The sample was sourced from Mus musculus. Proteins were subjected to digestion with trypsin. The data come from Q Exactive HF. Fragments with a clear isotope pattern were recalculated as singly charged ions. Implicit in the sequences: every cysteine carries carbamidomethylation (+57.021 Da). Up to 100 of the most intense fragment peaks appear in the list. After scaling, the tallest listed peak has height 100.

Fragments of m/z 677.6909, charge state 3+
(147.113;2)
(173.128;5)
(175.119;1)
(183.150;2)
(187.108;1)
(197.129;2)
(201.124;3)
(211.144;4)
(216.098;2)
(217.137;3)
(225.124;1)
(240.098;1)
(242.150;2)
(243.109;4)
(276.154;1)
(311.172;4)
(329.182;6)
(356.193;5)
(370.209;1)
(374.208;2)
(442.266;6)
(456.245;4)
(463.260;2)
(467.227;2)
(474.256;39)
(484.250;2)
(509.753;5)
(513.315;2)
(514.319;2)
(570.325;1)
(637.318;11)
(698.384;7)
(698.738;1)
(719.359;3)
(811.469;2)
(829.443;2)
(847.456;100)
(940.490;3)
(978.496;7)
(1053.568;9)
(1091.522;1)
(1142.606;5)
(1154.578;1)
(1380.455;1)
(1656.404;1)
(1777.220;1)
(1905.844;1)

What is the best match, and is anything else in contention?
ISQIQQLNQMPLYPTEK, 99%

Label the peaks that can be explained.
147.113 (y(1)); 173.128 (a(2)); 183.150 (internal-PL-CO); 201.124 (b(2)); 211.144 (internal-PL); 216.098 (internal-SQ); 242.150 (internal-QI); 243.109 (internal-NQ); 276.154 (y(2)); 311.172 (b(3)-H2O); 329.182 (b(3)); 356.193 (internal-QLN); 370.209 (internal-QIQ); 374.208 (internal-PLY); 442.266 (b(4)); 456.245 (y(4)-H2O); 474.256 (y(4)); 484.250 (internal-QQLN); 570.325 (b(5)); 637.318 (y(5)); 698.384 (b(6)); 811.469 (b(7)); 829.443 (y(7)-H2O); 847.456 (y(7)); 978.496 (y(8)); 1053.568 (b(9))

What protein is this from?
RNA helicase aquarius (Aqr, Q8CFQ3), residues 415 to 431.

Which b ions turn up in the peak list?
b2, b3, b4, b5, b6, b7 and b9.

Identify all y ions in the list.
y1, y2, y4, y5, y7 and y8.

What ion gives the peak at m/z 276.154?
It is y(2) at m/z 276.154: the last 2 residues (EK), charge 1+.